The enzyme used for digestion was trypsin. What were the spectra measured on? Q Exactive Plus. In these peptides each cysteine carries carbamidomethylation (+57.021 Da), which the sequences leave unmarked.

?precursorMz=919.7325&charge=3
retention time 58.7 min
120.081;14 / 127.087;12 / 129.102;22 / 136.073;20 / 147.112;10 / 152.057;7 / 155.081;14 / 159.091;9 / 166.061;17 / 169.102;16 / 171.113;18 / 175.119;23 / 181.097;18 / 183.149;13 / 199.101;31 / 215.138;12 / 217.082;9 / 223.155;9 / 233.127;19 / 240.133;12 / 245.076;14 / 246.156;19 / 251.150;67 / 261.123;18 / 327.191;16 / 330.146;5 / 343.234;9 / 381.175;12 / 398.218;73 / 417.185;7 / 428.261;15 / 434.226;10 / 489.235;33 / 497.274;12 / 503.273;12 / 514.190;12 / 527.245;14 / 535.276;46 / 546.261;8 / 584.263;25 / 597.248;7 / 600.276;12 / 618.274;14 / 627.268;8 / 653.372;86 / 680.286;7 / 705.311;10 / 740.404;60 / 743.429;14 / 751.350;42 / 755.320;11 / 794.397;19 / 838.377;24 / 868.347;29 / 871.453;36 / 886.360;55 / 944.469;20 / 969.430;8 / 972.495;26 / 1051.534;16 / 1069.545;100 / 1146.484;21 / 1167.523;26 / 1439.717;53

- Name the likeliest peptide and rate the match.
    GPPEGSETMPYIDESPTMSPQLS[Phospho]AR	99%

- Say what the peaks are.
  a(2)	127.087
b(2)	155.081
y(1)	175.119
internal SE	217.082
internal PY-CO	233.127
internal DE	245.076
y(2)	246.156
internal PY	261.123
y(6)-H3PO4^2	327.191
internal TMP	330.146
b(4)	381.175
y(4)-H3PO4	428.261
internal PYID	489.235
y(10)-H3PO4^2	535.276
y(10)^2	584.263
internal PPEGSE	597.248
internal PYIDE	618.274
y(6)-H3PO4	653.372
internal PYIDES	705.311
y(7)-H3PO4	740.404
y(6)	751.350
b(8)	755.320
y(7)	838.377
b(9)-H2O	868.347
b(9)	886.360
y(8)	969.430
y(9)-H3PO4	972.495
y(10)-H3PO4	1069.545
b(11)	1146.484
y(10)	1167.523

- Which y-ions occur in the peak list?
  y1, y2, y6, y7, y8 and y10.

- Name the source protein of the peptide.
  Active breakpoint cluster region-related protein (ABR, Q12979), residues 39 to 63.

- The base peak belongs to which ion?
  Assignment for m/z 1069.545: y(10)-H3PO4, i.e. the last 10 residues (PTMSPQLSAR), charge 1+ after loss of phosphoric acid.

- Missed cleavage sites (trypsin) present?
  No missed cleavages.